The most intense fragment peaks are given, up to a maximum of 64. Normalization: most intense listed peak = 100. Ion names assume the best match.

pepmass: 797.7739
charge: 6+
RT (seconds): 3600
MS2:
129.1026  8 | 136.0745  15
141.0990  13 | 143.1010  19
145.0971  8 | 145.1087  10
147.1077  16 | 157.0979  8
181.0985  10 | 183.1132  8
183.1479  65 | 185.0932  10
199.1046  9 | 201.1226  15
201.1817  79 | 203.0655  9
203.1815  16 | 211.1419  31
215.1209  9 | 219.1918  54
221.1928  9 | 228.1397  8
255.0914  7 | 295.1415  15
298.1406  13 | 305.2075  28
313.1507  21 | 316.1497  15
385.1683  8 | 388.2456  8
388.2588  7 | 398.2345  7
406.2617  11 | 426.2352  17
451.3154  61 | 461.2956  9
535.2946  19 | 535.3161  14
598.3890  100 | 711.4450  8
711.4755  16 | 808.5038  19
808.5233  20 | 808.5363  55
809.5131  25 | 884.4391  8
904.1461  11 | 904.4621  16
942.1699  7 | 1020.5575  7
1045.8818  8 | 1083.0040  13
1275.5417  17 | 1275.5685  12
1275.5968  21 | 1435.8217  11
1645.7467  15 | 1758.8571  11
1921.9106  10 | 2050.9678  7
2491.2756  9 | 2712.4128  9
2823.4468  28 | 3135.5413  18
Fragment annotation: 451.3154 = y1; 598.3890 = y2; 711.4755 = y3; 808.5233 = y4; 406.2617 = b1; 535.2946 = b2; 884.4391 = b5; 1275.5685 = b8; 1645.7467 = b11; 1758.8571 = b12; 1921.9106 = b13; 2050.9678 = b14; 1083.0040 = b16 2+; 904.1461 = b18 3+; 2823.4468 = b19; 1045.8818 = b22 3+; 295.1415 = int. PTN-H2O; 298.1406 = int. LSD-H2O; 313.1507 = int. PTN; 316.1497 = int. LSD; 426.2352 = int. LPTN; 136.0745 = immonium Y
Sequence: (itraq8)-TEFDSFEDVRDLYEGGIK(itraq8)LPTNILSDLSPIPLFK(itraq8), probability 0.90
Elemental formula: C199[13C]21H346N49[15N]3O65 | Calculated monoisotopic mass: 4780.5983 Da | Precursor mass error: +0.3 ppm | Intensity explained: 38% | Bond coverage: 16 of 33 | Residues the ladder does not order: F3-S5, F6-D8, V9-D11, I17-K18, P20-N22, I23-I30

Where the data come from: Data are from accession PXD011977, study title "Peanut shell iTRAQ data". Species: Arachis hypogaea. The sample: run type: fraction series; material: shell; extract: high-pH reversed-phase peptide fraction; itraq channels: mixed treatment conditions. Proteins were digested with trypsin. Analysis was carried out on TripleTOF 5600.